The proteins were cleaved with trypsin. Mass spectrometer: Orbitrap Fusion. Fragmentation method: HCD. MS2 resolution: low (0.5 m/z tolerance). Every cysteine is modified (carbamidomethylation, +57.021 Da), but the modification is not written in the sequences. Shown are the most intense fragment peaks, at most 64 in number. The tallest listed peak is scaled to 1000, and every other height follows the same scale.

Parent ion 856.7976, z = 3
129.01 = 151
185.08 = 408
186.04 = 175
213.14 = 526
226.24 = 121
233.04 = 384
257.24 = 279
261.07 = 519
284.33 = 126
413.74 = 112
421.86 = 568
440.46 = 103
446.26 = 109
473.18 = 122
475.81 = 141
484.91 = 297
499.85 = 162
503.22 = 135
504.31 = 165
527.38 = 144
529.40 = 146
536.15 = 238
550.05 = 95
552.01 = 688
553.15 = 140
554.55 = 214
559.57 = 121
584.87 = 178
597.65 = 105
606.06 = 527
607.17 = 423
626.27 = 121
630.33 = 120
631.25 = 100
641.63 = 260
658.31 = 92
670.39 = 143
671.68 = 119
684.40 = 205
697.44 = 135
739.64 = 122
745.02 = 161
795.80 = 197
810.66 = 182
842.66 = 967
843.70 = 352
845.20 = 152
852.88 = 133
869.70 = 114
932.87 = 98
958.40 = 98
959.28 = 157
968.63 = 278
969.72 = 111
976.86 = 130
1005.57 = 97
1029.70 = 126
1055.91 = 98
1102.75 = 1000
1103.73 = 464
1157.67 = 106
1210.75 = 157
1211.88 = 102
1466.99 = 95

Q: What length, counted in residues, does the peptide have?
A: Residue count: 25.

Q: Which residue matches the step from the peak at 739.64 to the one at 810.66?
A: Difference 71.02, in line with alanine (A) (residue mass 71.04).

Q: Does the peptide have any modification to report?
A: Negative.

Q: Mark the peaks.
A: [(284.33, "b3"), (421.86, "y8²⁺"), (484.91, "b10²⁺"), (552.01, "y10²⁺"), (559.57, "y5"), (606.06, "b12²⁺"), (641.63, "b13²⁺"), (739.64, "b7"), (810.66, "b8"), (842.66, "y8"), (843.70, "y8 isotope"), (869.70, "a9"), (968.63, "b10"), (969.72, "b10 isotope"), (1005.57, "b20²⁺ or y9"), (1102.75, "y10"), (1103.73, "y10 isotope"), (1210.75, "b12"), (1211.88, "b12 isotope"), (1466.99, "b15")]

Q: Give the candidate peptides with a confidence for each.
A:
1) IVAADRIASALEAGQPYPDALASLR, probability 99%

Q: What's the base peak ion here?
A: The ion y10 accounts for m/z 1102.75: the last 10 residues (PYPDALASLR), charge 1+.

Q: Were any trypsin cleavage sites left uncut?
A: The missed-cleavage count is 1, with no cut after R6.

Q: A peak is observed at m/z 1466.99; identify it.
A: At m/z 1466.99 the ion is b15, which denotes the first 15 residues (IVAADRIASALEAGQ), charge 1+.